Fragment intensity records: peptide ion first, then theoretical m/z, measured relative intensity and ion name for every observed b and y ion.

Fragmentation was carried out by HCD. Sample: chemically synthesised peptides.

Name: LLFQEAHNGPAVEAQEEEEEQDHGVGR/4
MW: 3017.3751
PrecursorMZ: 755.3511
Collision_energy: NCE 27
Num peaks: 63
175.119 29 y1
227.175 432 b2
232.140 90 y2
263.148 20 y5^2
320.662 7 y6^2
331.209 25 y3
374.244 47 b3
384.691 16 y7^2
388.230 120 y4
449.212 30 y8^2
502.302 30 b4
505.756 47 b9^2
513.734 49 y9^2
514.554 23 y13^3
525.289 99 y5
538.233 15 y14^3
554.283 43 b10^2
578.255 90 y10^2
589.801 186 b11^2
614.270 31 y16^3
631.345 42 b5
639.336 67 b12^2
640.316 60 y6
642.776 187 y11^2
670.300 91 y18^3
689.307 15 y19^3
702.382 10 b6
703.857 102 b13^2
707.297 266 y12^2
727.321 52 y20^3
739.375 22 b14^2
768.375 54 y7
771.327 208 y13^2
773.007 57 y21^3
796.686 70 y22^3
803.405 9 b15^2
806.845 406 y14^2
839.441 22 b7
839.701 132 y23^3
867.926 10 b16^2
871.367 398 y15^2
882.387 136 y24^3
897.417 59 y8
920.901 135 y16^2
931.410 999 y25^3
956.419 40 y17^2
969.104 125 y26^3
996.969 14 b18^2
1004.946 54 y18^2
1010.505 92 b9
1026.460 52 y9
1033.457 78 y19^2
1090.478 53 y20^2
1155.503 36 y10
1159.007 38 y21^2
1178.595 62 b11
1194.526 14 y22^2
1259.047 12 y23^2
1277.664 31 b12
1284.545 32 y11
1406.706 17 b13
1413.588 23 y12
1477.743 15 b14

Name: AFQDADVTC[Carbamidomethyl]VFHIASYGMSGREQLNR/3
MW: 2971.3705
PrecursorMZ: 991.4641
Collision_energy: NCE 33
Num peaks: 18
175.119 197 y1
219.113 170 b2
462.198 108 b4
648.262 87 b6
699.333 82 y12^2
734.852 304 y13^2
791.394 257 y14^2
859.923 369 y15^2
913.414 305 b16^2
933.457 449 y16^2
982.992 280 y17^2
1063.007 408 y18^2
1113.531 999 y19^2
1163.065 466 y20^2
1220.578 549 y21^2
1256.097 381 y22^2
1313.610 483 y23^2
1377.640 189 y24^2

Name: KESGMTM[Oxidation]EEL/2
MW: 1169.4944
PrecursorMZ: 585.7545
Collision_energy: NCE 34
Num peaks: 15
132.102 999 y1
258.145 148 b2
261.145 91 y2
317.647 35 b6^2
345.177 124 b3
390.187 53 y3
391.165 98 b7^2
402.198 58 b4
455.686 93 b8^2
533.239 439 b5
537.222 38 y4
634.286 352 b6
781.322 443 b7
910.365 528 b8
1039.407 274 b9

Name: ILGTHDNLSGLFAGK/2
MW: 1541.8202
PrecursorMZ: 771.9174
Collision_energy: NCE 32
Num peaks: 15
147.113 794 y1
204.134 953 y2
227.175 252 b2
275.171 647 y3
284.197 186 b3
422.240 559 y4
579.799 999 y11^2
630.323 192 y12^2
658.833 737 y13^2
715.375 379 y14^2
1008.511 377 b10
1021.531 452 y10
1121.595 473 b11
1158.590 259 y11
1316.659 490 y13

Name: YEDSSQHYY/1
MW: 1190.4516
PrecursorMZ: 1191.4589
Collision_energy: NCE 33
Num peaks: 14
293.113 127 b2
345.145 174 y2
408.140 188 b3
482.203 936 y3
495.172 150 b4
582.204 98 b5
610.262 118 y4
697.294 88 y5
710.263 168 b6
784.326 203 y6
847.322 999 b7
899.353 139 y7
1010.385 494 b8
1028.396 73 y8

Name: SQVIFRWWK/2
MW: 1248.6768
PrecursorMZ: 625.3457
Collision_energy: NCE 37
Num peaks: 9
147.113 427 y1
216.098 999 b2
315.166 237 b3
333.192 74 y2
519.271 73 y3
731.420 160 b6
822.441 384 y5
935.525 533 y6
1034.593 407 y7

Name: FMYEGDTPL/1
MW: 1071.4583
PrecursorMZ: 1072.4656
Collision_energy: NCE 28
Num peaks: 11
229.155 999 y2
279.116 593 b2
330.202 275 y3
442.180 418 b3
571.222 305 b4
628.244 129 b5
631.293 124 y6
743.271 341 b6
794.357 95 y7
844.318 662 b7
941.371 23 b8

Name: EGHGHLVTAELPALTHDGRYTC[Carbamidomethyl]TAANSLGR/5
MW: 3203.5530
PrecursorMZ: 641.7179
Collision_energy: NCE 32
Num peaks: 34
175.119 309 y1
187.071 60 b2
232.140 70 y2
244.126 75 b7^3
259.609 38 b5^2
316.151 275 b6^2
365.685 301 b7^2
416.209 107 b8^2
432.257 51 y4
451.728 99 b9^2
516.249 208 b10^2
518.211 377 b5
546.299 87 y5
560.262 175 y15^3
572.791 97 b11^2
593.945 94 y16^3
617.337 144 y6
631.295 471 b6
631.639 81 y17^3
655.318 120 y18^3
687.669 999 y19^3
713.846 487 y13^2
725.364 205 y20^3
730.363 151 b7
768.378 98 y21^3
771.360 423 y14^2
792.057 107 y22^3
825.740 79 y23^3
839.889 325 y15^2
890.413 304 y16^2
946.955 112 y17^2
982.474 105 y18^2
1031.000 492 y19^2
1031.490 676 b10